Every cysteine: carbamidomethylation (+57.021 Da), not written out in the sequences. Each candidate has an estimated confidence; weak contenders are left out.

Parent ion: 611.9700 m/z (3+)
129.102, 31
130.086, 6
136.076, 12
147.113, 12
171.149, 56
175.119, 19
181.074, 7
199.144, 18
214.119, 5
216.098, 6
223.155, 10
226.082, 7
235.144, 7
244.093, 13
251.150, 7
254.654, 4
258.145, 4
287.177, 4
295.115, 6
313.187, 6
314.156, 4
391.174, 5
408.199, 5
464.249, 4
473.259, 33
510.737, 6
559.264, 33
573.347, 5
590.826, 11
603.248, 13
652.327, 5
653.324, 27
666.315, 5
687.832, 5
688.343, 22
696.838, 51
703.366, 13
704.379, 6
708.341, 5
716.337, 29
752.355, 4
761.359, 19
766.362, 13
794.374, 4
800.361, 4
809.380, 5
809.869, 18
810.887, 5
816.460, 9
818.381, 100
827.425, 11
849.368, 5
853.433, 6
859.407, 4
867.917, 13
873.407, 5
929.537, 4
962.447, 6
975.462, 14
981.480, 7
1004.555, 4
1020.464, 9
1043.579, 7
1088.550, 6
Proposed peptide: VVNESGSTDSGLDRLER (99%)
Modifications: none | Monoisotopic mass: 1832.8864 Da | Intensity explained: 52% | Backbone bonds with an ion: 8 of 16 | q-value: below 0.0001 | Observed mass: 1832.888 Da | Stretches of unproven order: G6-D9, S10-D13, R14-E16
Explained peaks: 171.149 a2, 175.119 y1, 199.144 b2, 214.119 int VN, 216.098 int NE-CO, 226.082 int NE-H2O, 244.093 int NE, 258.145 int SGL, 287.177 y4^2, 313.187 b3, 473.259 y8^2, 573.347 y4, 653.324 y12^2, 687.832 y13-H2O^2, 696.838 y13^2, 752.355 y14-H2O^2, 761.359 y14^2, 809.380 y15-H2O^2, 809.869 y15-NH3^2, 818.381 y15^2, 859.407 y16-NH3^2, 867.917 y16^2

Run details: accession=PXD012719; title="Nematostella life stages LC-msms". This one is from Nematostella vectensis. The enzyme used for digestion was trypsin. The measurements used Q Exactive as the mass spectrometer and HCD for fragmentation.